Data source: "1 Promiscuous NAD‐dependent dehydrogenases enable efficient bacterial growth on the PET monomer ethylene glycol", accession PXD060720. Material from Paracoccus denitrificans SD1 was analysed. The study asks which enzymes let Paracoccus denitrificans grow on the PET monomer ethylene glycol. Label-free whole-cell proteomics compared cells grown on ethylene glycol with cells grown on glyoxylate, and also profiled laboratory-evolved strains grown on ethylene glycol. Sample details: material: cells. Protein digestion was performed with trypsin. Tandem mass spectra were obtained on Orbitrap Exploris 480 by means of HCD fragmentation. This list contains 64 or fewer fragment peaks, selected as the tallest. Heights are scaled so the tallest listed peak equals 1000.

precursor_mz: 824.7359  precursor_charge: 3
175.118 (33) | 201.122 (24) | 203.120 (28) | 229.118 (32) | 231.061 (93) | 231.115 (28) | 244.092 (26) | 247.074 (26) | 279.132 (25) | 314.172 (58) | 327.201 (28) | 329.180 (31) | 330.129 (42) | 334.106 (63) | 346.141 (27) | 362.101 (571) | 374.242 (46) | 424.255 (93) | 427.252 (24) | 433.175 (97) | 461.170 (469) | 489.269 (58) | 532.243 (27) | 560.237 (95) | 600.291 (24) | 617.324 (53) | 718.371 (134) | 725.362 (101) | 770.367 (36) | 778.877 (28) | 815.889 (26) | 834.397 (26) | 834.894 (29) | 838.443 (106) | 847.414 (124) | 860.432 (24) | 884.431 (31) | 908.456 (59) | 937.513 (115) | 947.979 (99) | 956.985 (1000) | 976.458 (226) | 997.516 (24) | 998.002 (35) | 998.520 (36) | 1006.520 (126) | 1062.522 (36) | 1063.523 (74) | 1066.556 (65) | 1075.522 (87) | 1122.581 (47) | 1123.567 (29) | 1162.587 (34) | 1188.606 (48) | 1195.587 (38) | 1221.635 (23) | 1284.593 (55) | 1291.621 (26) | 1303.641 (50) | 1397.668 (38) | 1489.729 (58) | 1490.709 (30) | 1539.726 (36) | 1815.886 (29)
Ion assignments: y3+ +QVK (374.242); y4+ +D (489.269); y5+ +Q (617.324); y6+ +T (718.371); y7+ +E (847.414); y8+ +E (976.458); y9+ +V (1075.522); y10+ +L (1188.606); y11+ +D (1303.641); y12+ +W (1489.729); y15++ +PTK (908.456); y16++ +P (956.985); y17++ +V (1006.520); b2+ +DD (231.061); b3+ +M (362.101); b4+ +V (461.170); b5+ +V (560.237); b11+ (1284.593); b12+ +L (1397.668); y5-NH3+ (600.291); y16-H2O++ (947.979); y17-H2O++ (997.516); y17-NH3++ (998.002); a3+ (334.106); a4+ (433.175); a5+ (532.243); int(DL-CO) (201.122); int(MV-CO) (203.120); int(DL) (229.118); int(MV) (231.115); int(QD) (244.092); int(DM) (247.074); int(PTK) (327.201); int(DMV) (346.141); int(PPTK) (424.255); int(PPTKWD) (725.362)
Best hit: DDMVVPPTKWDLVEETQDQVK
Confidence in the match: very high
Modified residues: none
Chemical formula: C108H170N26O38S
Theoretical neutral mass: 2471.1890 Da
Precursor error: -1.3 ppm
Bond coverage: 15 of 20
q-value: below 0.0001
Neutral mass: 2471.186 Da
Residues whose order the peaks leave open: P7-K9, Q19-K21